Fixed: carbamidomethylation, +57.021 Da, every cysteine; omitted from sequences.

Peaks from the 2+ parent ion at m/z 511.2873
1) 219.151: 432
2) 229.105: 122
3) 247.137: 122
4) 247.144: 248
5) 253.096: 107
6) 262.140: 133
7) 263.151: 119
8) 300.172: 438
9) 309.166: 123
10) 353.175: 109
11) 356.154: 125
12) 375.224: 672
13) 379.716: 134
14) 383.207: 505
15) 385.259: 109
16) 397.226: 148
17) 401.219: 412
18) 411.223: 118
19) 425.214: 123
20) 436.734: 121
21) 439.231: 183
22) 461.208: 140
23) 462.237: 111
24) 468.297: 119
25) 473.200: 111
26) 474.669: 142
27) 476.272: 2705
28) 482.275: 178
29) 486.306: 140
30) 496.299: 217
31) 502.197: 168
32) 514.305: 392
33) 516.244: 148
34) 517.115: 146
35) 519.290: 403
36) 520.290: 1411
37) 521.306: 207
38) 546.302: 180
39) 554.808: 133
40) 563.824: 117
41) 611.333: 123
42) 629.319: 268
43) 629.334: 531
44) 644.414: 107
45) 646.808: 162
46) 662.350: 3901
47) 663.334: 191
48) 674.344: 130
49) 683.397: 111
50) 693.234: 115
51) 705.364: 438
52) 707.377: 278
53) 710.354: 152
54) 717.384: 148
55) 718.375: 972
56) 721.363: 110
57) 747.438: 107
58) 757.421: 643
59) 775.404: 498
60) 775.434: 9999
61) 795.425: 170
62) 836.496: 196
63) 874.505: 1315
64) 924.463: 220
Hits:
#1 FVLWTIDK 99%
Calculated mass: 1020.5644 Da
Mass error: -4.3 ppm
Intensity explained: 68%
Bond coverage: 6 of 7
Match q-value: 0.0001
Measured neutral mass: 1020.560 Da
Interpreted peaks:
  219.151 a2
  247.144 b2
  262.140 y2
  300.172 int LW
  375.224 y3
  383.207 int LWT-H2O
  401.219 int LWT
  476.272 y4
  514.305 int LWTI
  516.244 int WTID
  546.302 b4
  662.350 y5
  757.421 y6-H2O
  775.434 y6
  874.505 y7

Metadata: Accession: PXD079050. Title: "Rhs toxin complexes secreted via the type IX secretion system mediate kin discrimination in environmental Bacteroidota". Organism(s): Chryseobacterium nematophagum. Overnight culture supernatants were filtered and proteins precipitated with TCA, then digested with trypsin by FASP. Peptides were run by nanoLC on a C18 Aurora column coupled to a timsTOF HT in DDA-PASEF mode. Recorded for this sample: material: culture supernatant (secreted proteins); time: overnight culture; extract: TCA precipitation. Proteolysis: trypsin. Acquisition was done on timsTOF HT.